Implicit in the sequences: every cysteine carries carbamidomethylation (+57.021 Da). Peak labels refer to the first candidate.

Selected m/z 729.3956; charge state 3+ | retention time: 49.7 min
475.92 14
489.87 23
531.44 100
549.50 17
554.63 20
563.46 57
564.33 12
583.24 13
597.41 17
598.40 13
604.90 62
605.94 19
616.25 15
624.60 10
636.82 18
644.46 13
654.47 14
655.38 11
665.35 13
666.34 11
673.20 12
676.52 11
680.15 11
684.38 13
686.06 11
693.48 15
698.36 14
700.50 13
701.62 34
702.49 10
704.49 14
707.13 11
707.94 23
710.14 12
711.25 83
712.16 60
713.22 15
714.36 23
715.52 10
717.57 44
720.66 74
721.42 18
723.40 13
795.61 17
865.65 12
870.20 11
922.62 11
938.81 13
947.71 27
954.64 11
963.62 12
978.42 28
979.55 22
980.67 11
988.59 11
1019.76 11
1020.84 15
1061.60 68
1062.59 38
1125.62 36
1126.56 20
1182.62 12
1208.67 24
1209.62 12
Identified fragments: y6 at 723.40, y9 +PQL at 1061.60, y9(2+) at 531.44, y10 +F at 1208.67, y10(2+) at 604.90, y14(2+) at 795.61, b5 at 597.41, b9 at 978.42, b9(2+) at 489.87, b10 +F at 1125.62, b10(2+) at 563.46, b15(2+) at 870.20, b18(2+) +STI at 1020.84, y9 iso1 at 1062.59, b10 iso1 at 1126.56, y10 iso1 at 1209.62
Proposed sequence: FHQLAPNGIFPQLFQSTIK (0.99)
Modifications: none; Mass error: -1.6 ppm; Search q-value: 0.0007; Residues whose order the peaks leave open: F1-A5, P6-I9, P11-L13, F14-Q15, S16-I18

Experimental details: The sample: run type: standard; material: synthetic tryptic peptide pool. Instrument used: Orbitrap Fusion ETD. Fragmentation used: CID. Expect fragment mass errors of up to 0.5 m/z. Sample: chemically synthesised peptides.